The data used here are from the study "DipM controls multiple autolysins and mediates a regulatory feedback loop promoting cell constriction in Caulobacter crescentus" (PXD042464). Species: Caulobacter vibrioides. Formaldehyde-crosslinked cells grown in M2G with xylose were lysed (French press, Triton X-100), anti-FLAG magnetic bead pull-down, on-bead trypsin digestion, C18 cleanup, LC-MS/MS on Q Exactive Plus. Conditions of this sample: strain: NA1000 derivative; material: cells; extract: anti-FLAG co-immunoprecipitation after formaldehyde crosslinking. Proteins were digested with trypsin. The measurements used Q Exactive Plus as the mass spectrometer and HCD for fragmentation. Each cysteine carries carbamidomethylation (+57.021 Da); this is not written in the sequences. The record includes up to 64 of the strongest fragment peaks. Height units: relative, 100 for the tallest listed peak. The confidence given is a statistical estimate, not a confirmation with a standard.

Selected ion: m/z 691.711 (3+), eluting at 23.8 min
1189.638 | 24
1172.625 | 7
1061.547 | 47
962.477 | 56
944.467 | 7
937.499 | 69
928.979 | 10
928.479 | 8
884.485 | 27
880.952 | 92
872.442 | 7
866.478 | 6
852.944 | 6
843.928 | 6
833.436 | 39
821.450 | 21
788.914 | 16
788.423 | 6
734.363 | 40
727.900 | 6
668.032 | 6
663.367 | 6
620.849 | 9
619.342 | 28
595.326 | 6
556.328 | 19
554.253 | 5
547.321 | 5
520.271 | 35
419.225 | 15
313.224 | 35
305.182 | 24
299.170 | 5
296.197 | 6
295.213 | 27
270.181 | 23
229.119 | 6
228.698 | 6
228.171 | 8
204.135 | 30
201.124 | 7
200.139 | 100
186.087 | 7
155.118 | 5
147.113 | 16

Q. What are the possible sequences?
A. AKIGQGETVKVEVDVTNTGK
Posterior probability: 99%

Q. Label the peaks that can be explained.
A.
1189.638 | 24 y11
1172.625 | 7 y11-NH3
1061.547 | 47 y10
962.477 | 56 y9
944.467 | 7 y9-H2O
937.499 | 69 y18^2+
928.979 | 10 y18-NH3^2+
928.479 | 8 unassigned
884.485 | 27 b9
880.952 | 92 y17^2+
872.442 | 7 y17-NH3^2+
866.478 | 6 b9-H2O
852.944 | 6 unassigned
843.928 | 6 y16-NH3^2+
833.436 | 39 y8
821.450 | 21 unassigned
788.914 | 16 unassigned
788.423 | 6 y15^2+
734.363 | 40 y7
727.900 | 6 b14^2+
668.032 | 6 y19^3+
663.367 | 6 unassigned
620.849 | 9 b12^2+
619.342 | 28 y6
595.326 | 6 y11^2+
556.328 | 19 b11^2+
554.253 | 5 unassigned
547.321 | 5 b11-H2O^2+
520.271 | 35 y5
419.225 | 15 y4
313.224 | 35 b3
305.182 | 24 y3
299.170 | 5 internal IGQ
296.197 | 6 b3-NH3
295.213 | 27 b3-H2O
270.181 | 23 unassigned
229.119 | 6 internal VE
228.698 | 6 unassigned
228.171 | 8 internal VK
204.135 | 30 y2
201.124 | 7 internal TV
200.139 | 100 b2
186.087 | 7 internal GQ
155.118 | 5 unassigned
147.113 | 16 y1